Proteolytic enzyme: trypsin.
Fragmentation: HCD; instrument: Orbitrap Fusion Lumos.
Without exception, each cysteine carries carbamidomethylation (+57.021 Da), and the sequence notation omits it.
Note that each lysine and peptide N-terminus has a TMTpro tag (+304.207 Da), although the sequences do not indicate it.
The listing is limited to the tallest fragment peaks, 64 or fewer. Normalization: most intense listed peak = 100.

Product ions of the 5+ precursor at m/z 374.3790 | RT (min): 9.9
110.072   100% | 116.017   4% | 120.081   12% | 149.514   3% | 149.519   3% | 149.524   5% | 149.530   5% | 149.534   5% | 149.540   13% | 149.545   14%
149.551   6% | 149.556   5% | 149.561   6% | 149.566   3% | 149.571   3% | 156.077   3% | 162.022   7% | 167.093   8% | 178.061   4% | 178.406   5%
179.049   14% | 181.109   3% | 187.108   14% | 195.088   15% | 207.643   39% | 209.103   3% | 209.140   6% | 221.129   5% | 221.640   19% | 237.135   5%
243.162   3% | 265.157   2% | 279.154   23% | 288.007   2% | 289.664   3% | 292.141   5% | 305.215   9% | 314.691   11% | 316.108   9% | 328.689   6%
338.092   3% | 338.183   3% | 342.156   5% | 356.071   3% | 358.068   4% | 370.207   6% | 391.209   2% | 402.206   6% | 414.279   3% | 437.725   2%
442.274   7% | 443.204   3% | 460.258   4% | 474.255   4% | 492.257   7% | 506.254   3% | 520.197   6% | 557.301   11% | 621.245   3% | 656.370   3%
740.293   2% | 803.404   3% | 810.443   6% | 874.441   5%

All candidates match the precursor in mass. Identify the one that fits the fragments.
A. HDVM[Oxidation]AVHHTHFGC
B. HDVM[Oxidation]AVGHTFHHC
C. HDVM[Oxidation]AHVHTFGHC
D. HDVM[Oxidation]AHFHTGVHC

C = HDVM[Oxidation]AHVHTFGHC.

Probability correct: 99%
Annotated peaks: 110.072 (H immonium), 120.081 (F immonium), 167.093 (int GH-CO), 179.049 (y1), 181.109 (int AH-CO), 195.088 (int GH), 209.103 (int AH), 209.140 (int HV-CO), 221.640 (b1²⁺), 237.135 (int HV), 279.154 (b2²⁺), 305.215 (whole tag), 316.108 (y2), 328.689 (b3²⁺), 338.183 (int VHT), 342.156 (int FGH), 402.206 (b4²⁺), 414.279 (a1), 437.725 (b5²⁺), 442.274 (b1), 443.204 (int HTFG), 506.254 (b6²⁺), 520.197 (y4), 557.301 (b2), 621.245 (y5), 656.370 (b3), 740.293 (y6-H2O), 803.404 (b4), 810.443 (b5-CH4SO), 874.441 (b5)